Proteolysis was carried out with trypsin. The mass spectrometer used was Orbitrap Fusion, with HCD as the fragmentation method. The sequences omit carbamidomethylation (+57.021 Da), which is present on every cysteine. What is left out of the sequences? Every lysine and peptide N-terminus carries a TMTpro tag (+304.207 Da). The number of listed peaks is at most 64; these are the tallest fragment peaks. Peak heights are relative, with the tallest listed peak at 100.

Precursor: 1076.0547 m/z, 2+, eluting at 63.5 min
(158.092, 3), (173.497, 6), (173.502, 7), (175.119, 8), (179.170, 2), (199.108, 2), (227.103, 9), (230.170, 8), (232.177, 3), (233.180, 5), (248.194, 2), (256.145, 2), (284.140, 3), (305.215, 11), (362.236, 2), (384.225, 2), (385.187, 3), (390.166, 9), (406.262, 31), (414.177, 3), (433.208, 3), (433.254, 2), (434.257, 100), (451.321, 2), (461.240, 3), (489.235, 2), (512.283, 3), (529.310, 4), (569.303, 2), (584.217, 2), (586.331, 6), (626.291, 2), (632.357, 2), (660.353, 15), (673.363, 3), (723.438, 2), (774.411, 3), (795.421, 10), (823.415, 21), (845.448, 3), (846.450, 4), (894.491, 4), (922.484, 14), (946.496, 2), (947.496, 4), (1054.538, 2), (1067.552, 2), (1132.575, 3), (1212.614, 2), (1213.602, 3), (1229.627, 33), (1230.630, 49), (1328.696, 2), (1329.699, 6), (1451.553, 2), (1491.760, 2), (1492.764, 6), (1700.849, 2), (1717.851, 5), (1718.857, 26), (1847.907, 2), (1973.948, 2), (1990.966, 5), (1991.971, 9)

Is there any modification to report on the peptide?
Nope.

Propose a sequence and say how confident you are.
1) EPEYVPWTATSGPSGIR (0.99)

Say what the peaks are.
175.12 y1 +R, 529.31 y5, 586.33 y6 +G, 673.36 y7 +S, 774.41 y8 +T, 845.45 y9 +A, 946.50 y10 +T, 1132.58 y11 +W, 1229.63 y12 +P, 1328.70 y13 +V, 1491.76 y14 +Y, 1717.85 y16 +PE, 434.26 b1 +E, 660.35 b3 +PE, 823.42 b4 +Y, 922.48 b5 +V, 158.09 y1-NH3, 512.28 y5-NH3, 569.30 y6-NH3, 406.26 a1, 632.36 a3, 795.42 a4, 894.49 a5, 1067.55 p-NH3 2+, 199.11 int. PE-CO, 227.10 int. PE, 256.15 int. PW-CO, 284.14 int. PW, 385.19 int. PWT, 390.17 int. PEY, 489.24 int. PEYV, 305.22 intact tag, 1230.63 y12 iso1